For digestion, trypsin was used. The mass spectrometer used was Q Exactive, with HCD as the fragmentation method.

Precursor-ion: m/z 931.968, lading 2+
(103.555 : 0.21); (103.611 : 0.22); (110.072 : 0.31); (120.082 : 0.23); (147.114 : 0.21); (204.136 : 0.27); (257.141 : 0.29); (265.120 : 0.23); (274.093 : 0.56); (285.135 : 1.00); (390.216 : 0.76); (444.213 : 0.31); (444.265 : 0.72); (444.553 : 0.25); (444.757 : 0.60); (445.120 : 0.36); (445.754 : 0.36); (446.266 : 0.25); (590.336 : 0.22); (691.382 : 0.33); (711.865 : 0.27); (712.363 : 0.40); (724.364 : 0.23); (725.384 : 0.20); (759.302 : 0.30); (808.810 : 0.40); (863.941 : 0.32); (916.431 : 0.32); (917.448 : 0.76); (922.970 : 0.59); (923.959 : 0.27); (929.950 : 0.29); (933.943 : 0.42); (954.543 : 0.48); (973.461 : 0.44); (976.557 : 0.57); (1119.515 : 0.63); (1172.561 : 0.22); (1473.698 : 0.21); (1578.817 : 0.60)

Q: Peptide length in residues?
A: Number of residues: 16.

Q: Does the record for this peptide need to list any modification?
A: Modifications to report: none.

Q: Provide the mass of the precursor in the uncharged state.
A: It is 1861.921 Da, since (m/z − 1.00728) × 2 gives that value.

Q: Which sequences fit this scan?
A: HFTEEDKATITSLWGK
Estimated probability: 99%

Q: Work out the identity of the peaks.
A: b2 285.135, y3 390.216, y14 1578.817, precursor-H2O++ 922.970, y9 976.557, y6 691.382, EDKA internal 444.213, H immonium 110.072, b6 759.302, a2 257.141, y2 204.136, F immonium 120.082, b10 1172.561, y5 590.336, b13 1473.698, y1 147.114

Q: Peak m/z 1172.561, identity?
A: m/z 1172.561 is labelled b10, which refers to the first 10 residues (HFTEEDKATI), charge 1+.

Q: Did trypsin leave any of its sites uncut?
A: The missed-cleavage count is 1, with no cut after K7.

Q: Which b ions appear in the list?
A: b2, b6, b10 and b13.

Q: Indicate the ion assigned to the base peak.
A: Ion b2 is the peak at m/z 285.135: the first 2 residues (HF), charge 1+.